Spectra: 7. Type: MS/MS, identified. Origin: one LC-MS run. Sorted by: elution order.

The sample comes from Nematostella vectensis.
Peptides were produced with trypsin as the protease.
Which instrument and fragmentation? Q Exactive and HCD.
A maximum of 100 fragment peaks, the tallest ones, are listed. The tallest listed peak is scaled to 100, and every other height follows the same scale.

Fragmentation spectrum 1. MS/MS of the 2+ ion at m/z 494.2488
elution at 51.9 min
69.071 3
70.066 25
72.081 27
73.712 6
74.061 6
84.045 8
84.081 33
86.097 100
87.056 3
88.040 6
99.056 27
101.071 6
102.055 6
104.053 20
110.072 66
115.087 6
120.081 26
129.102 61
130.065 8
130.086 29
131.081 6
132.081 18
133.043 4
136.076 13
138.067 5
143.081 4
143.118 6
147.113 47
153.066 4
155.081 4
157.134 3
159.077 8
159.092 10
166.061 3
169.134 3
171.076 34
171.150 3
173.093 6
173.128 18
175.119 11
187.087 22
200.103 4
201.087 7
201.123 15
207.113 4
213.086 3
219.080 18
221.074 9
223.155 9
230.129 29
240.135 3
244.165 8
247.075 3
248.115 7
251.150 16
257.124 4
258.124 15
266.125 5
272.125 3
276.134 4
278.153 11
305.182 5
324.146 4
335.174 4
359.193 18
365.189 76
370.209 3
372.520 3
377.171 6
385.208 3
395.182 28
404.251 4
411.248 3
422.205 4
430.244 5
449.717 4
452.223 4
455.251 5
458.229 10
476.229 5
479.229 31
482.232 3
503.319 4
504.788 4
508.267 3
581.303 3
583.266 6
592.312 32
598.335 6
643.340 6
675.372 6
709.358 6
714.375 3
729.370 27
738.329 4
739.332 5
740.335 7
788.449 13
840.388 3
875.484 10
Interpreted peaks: 147.11 y_1 +K, 278.15 y_2 +M, 335.17 y_3 +G, 422.21 y_4 +S, 479.23 y_5 +G, 592.31 y_6 +L, 729.37 y_7 +H, 365.19 y_7(2+), 458.23 y_8(2+) +W, 258.12 b_2 +AW, 395.18 b_3 +H, 508.27 b_4 +L, 840.39 b_8, 129.10 y_1-18, 130.09 y_1-17, 449.72 y_8-17(2+), 377.17 b_3-18, 230.13 a_2, 223.16 internal HL-28, 251.15 internal HL, 324.15 internal WH, 84.08 imm K-17, 86.10 imm L/I, 104.05 imm M, 110.07 imm H, 159.09 imm W
Assignment: AWHLGSGMK with an M+1 precursor
Match confidence: 99%
PTMs: none | Formula: C44H67N13O11S | Order taken from the database: none

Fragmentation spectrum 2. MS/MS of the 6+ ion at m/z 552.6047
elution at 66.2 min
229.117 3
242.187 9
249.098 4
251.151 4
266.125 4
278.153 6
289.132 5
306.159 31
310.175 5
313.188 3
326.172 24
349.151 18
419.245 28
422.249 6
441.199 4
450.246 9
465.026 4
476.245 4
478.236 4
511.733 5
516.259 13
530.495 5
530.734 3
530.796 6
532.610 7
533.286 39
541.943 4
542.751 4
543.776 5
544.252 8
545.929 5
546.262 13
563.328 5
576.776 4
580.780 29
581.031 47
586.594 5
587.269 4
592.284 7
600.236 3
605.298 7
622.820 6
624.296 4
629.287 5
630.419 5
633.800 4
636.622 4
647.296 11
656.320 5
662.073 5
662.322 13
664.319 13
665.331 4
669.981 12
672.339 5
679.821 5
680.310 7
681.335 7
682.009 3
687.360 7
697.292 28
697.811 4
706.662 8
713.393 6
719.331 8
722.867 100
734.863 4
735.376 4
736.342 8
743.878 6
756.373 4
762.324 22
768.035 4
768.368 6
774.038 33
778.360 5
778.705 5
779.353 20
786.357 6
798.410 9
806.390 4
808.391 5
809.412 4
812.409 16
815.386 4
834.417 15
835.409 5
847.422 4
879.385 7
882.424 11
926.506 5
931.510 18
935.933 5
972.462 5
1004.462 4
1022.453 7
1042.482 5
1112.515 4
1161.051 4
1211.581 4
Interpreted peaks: 306.16 y_2 +MR, 419.25 y_3 +L, 533.29 y_4 +N, 664.32 y_5 +M, 779.35 y_6 +D, 706.66 y_18(3+), 313.19 b_3 +LAQ, 450.25 b_4 +H, 563.33 b_5 +I, 926.51 b_8 +TYV, 743.88 b_13(2+), 812.41 b_14(2+) +H, 541.94 b_14(3+), 681.34 b_18(3+), 774.04 b_20(3+) +YD, 806.39 b_21(3+) +P, 882.42 b_23(3+) +LD, 289.13 y_2-17, 516.26 y_4-17, 647.30 y_5-17, 762.32 y_6-17, 972.46 y_8-17, 544.25 y_9-17(2+), 786.36 y_13-17(2+), 735.38 b_13-17(2+), 422.25 a_4, 326.17 internal DPL, 441.20 internal DPLD, 697.29 internal PPSHYD
Assignment: LAQHITYVHQHSAHPPSHYDPLDMNLMR with an M+2 precursor
Match confidence: 99%
PTMs: none | Formula: C146H218N44O41S2 | Order taken from the database: L1-Q3, T6-V8, H9-Q10, H11-A13, P15-H18, Y19-D20, M27-R28

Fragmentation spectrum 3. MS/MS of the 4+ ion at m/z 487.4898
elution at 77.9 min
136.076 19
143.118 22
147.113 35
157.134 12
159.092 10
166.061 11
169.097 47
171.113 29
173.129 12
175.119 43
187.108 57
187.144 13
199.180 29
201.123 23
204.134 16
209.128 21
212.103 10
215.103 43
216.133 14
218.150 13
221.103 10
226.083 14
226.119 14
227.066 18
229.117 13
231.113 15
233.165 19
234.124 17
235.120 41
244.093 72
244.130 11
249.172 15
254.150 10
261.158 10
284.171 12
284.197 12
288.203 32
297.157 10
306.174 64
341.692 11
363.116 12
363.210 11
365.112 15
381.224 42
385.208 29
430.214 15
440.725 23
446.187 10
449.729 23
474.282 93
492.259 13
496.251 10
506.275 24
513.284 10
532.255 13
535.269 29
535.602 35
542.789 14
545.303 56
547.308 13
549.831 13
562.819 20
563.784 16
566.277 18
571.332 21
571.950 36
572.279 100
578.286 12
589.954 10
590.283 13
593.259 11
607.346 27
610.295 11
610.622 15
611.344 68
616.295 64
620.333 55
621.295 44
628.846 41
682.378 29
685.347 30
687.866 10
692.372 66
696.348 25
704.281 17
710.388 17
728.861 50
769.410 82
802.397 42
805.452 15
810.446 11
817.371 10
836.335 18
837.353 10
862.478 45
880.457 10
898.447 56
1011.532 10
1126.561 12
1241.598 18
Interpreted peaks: 175.12 y_1 +R, 288.20 y_2 +L, 474.28 y_3 +W, 611.34 y_4 +H, 306.17 y_4(2+), 682.38 y_5 +A, 341.69 y_5(2+), 769.41 y_6 +S, 385.21 y_6(2+), 898.45 y_7 +E, 449.73 y_7(2+), 1011.53 y_8 +I, 506.28 y_8(2+), 1126.56 y_9 +D, 563.78 y_9(2+), 1241.60 y_10 +D, 621.30 y_10(2+), 685.35 y_11(2+) +K, 728.86 y_12(2+) +S, 802.40 y_13(2+) +F, 535.27 y_13(3+), 616.30 y_15(3+) +DQ, 215.10 b_2 +VD, 440.73 y_7-18(2+), 187.11 a_2, 446.19 internal SKDD, 159.09 imm W, 535.60 y_13(3+) 13C
Assignment: VDQFSKDDIESAHWLR with an M+1 precursor
Match confidence: 98%
PTMs: none | Formula: C86H128N24O28 | Order taken from the database: none

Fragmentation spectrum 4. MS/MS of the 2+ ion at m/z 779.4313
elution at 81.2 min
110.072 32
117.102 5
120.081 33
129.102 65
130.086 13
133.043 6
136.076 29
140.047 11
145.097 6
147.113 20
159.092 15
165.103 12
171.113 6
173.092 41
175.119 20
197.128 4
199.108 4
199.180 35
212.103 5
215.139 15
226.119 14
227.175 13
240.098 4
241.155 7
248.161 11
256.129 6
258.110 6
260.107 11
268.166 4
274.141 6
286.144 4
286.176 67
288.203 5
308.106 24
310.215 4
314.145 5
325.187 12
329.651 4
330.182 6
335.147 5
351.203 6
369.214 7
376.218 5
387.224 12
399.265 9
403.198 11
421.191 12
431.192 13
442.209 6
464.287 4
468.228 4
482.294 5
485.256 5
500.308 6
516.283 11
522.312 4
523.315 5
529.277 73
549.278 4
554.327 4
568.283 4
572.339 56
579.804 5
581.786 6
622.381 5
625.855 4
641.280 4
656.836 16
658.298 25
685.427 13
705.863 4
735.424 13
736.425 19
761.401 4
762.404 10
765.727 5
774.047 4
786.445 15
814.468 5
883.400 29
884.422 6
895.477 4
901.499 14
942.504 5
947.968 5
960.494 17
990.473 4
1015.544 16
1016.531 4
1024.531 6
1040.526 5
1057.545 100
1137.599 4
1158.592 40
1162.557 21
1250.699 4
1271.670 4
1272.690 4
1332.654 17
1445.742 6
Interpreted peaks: 175.12 y_1 +R, 288.20 y_2 +L, 549.28 y_4 +C[Carbamidomethyl]T, 960.49 y_8, 1057.55 y_9 +P, 529.28 y_9(2+), 1158.59 y_10 +T, 579.80 y_10(2+), 1271.67 y_11 +I, 173.09 b_2 +TA, 286.18 b_3 +L, 399.27 b_4 +I, 500.31 b_5 +T, 1040.53 y_9-17, 268.17 b_3-18, 482.29 b_5-18, 145.10 a_2, 133.04 imm C(cam)
Assignment: TALITPPSQVC[Carbamidomethyl]TLR with an M+1 precursor
Match confidence: 99%
PTMs: carbamidomethylation on C11 | Formula: C67H117N19O21S | Order taken from the database: T1-A2, P7-V10, C11-T12

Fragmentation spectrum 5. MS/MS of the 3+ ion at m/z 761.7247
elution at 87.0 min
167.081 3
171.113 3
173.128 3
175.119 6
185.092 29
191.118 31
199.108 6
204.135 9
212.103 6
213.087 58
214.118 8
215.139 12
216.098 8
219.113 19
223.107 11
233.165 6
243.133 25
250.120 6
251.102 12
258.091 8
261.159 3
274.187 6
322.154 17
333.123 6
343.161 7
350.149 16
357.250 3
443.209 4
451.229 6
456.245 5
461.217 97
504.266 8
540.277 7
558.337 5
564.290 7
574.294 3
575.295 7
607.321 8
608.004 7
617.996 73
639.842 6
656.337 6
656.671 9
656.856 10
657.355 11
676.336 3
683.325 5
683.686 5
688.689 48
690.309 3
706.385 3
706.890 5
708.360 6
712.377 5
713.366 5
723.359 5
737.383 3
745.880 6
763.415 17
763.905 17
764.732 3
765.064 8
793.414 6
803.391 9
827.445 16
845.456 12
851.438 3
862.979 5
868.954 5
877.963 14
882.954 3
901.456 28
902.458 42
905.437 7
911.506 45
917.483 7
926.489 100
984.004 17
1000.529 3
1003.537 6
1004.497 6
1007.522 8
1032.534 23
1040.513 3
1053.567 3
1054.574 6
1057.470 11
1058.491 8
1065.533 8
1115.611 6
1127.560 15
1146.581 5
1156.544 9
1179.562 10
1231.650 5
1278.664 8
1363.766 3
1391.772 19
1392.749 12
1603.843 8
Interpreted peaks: 204.14 y_2 +GK, 461.22 y_4 +PC[Carbamidomethyl], 845.46 y_8, 607.32 y_11(2+) +RPD, 656.86 y_12(2+) +V, 706.39 y_13(2+) +V, 763.42 y_14(2+) +N, 827.45 y_15(2+) +Q, 877.96 y_16(2+) +T, 926.49 y_17(2+) +P, 984.00 y_18(2+) +D, 656.34 y_18(3+), 1032.53 y_19(2+) +P, 688.69 y_19(3+), 219.11 b_2 +FA, 443.21 y_4-18, 1040.51 y_10-17, 868.95 y_16-18(2+), 917.48 y_17-18(2+), 191.12 a_2, 540.28 internal PTQNV, 656.67 y_18(3+) 13C, 657.36 y_12(2+) 13C, 706.89 y_13(2+) 13C
Assignment: FAPDPTQNVVRPDGLTIPC[Carbamidomethyl]GK with an M+1 precursor
Match confidence: 99%
PTMs: carbamidomethylation on C19 | Formula: C100H160N28O31S | Order taken from the database: F1-A2, R11-D13, G14-I17, P18-C19, G20-K21

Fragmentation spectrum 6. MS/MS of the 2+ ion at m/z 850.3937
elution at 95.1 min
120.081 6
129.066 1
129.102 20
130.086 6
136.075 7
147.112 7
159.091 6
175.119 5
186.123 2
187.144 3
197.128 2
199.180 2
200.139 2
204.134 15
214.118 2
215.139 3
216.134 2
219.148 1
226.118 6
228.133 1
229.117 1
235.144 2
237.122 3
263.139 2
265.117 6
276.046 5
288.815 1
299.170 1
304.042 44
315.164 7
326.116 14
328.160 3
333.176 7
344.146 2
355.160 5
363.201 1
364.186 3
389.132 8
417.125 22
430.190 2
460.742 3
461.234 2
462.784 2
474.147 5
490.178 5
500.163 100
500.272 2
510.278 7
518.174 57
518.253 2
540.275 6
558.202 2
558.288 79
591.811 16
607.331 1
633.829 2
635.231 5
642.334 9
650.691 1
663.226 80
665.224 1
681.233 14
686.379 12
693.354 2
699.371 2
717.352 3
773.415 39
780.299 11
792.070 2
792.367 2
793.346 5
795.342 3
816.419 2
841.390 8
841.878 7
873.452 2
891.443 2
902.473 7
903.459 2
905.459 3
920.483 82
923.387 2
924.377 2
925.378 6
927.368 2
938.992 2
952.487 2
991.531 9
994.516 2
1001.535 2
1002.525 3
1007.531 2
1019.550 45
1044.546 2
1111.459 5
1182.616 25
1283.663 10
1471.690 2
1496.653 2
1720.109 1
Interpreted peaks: 147.11 y_1 +K, 204.13 y_2 +G, 333.18 y_3 +E, 461.23 y_4 +Q, 558.29 y_5 +P, 686.38 y_6 +K, 773.42 y_7 +S, 920.48 y_8 +F, 460.74 y_8(2+), 1019.55 y_9 +V, 510.28 y_9(2+), 1182.62 y_10 +Y, 591.81 y_10(2+), 1283.66 y_11 +T, 642.33 y_11(2+), 304.04 b_2 +C[Pyro-carbamidomethyl]C[Carbamidomethyl], 417.13 b_3 +L, 518.17 b_4 +T, 681.23 b_5 +Y, 780.30 b_6 +V, 927.37 b_7 +F, 1496.65 b_12, 129.10 y_1-18, 130.09 y_1-17, 186.12 y_2-18, 315.16 y_3-18, 540.28 y_5-18, 902.47 y_8-18, 903.46 y_8-17, 1001.54 y_9-18, 1002.53 y_9-17, 500.16 b_4-18, 663.23 b_5-18, 276.05 a_2, 389.13 a_3, 490.18 a_4, 841.39 precursor-18(2+), 841.88 precursor-17(2+), 187.14 internal LT-28, 197.13 internal LT-18, 215.14 internal LT, 216.13 internal SK, 226.12 internal PQ, 235.14 internal YV-28, 237.12 internal TY-28, 263.14 internal YV, 265.12 internal TY, 355.16 internal PQE, 363.20 internal FSK, 364.19 internal TYV, 120.08 imm F, 136.08 imm Y
Assignment: C[Pyro-carbamidomethyl]C[Carbamidomethyl]LTYVFSKPQEGK
Match confidence: 90%
PTMs: cyclised carbamidomethylation on C1 and carbamidomethylation on C2 | Order taken from the database: C1-C2

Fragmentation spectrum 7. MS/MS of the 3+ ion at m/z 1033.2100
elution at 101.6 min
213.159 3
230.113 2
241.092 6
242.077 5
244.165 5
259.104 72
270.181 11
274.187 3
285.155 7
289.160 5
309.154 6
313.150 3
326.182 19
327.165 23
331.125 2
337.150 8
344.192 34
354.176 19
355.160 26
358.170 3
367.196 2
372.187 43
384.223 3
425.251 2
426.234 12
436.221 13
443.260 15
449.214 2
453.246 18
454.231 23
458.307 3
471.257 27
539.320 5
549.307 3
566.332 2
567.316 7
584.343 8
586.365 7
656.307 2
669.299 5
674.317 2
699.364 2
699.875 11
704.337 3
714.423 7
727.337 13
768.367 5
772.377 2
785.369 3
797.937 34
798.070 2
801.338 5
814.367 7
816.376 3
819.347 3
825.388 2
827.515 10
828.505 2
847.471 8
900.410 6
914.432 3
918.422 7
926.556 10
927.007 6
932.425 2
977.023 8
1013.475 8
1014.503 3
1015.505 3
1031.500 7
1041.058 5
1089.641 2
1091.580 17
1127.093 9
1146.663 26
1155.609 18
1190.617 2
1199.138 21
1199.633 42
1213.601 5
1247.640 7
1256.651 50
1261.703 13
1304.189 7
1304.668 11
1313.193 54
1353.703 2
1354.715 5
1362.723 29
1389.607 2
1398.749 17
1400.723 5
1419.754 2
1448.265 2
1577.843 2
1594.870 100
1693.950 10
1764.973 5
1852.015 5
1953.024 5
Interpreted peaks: 274.19 y_2 +VR, 458.31 y_4 +AI, 586.37 y_5 +Q, 714.42 y_6 +Q, 827.52 y_7 +L, 1089.64 y_9 +YV, 1146.66 y_10 +G, 1261.70 y_11 +D, 1398.75 y_12 +H, 699.88 y_12(2+), 1594.87 y_14 +PV, 797.94 y_14(2+), 1693.95 y_15 +V, 847.47 y_15(2+), 1764.97 y_16 +A, 1852.02 y_17 +S, 1953.02 y_18 +T, 977.02 y_18(2+), 1041.06 y_19(2+) +Q, 1091.58 y_20(2+) +T, 1127.09 y_21(2+) +A, 1155.61 y_22(2+) +G, 1199.14 y_23(2+) +S, 1256.65 y_24(2+) +D, 1313.19 y_25(2+) +I, 1362.72 y_26(2+) +V, 259.10 b_3 +SNG, 372.19 b_4 +L, 471.26 b_5 +V, 584.34 b_6 +I, 699.36 b_7 +D, 1015.51 b_11, 1577.84 y_14-17, 1190.62 y_23-17(2+), 1247.64 y_24-18(2+), 1304.19 y_25-18(2+), 1304.67 y_25-17(2+), 1353.70 y_26-18(2+), 241.09 b_3-18, 242.08 b_3-17, 354.18 b_4-18, 355.16 b_4-17, 453.25 b_5-18, 454.23 b_5-17, 566.33 b_6-18, 567.32 b_6-17, 344.19 a_4, 443.26 a_5, 213.16 internal LV, 230.11 internal TQ, 270.18 internal GLV, 285.16 internal NGL, 331.13 internal DSGA, 358.17 internal GATQ, 384.22 internal NGLV, 449.21 internal PVHD, 669.30 internal PVHDGY, 1199.63 y_23(2+) 13C
Assignment: SNGLVIDSGATQTSAVPVHDGYVLQQAIVR with an M+2 precursor
Match confidence: 98%
PTMs: none | Formula: C134H219N39O45 | Order taken from the database: S1-G3, P17-V18, Y22-V23, A27-I28, V29-R30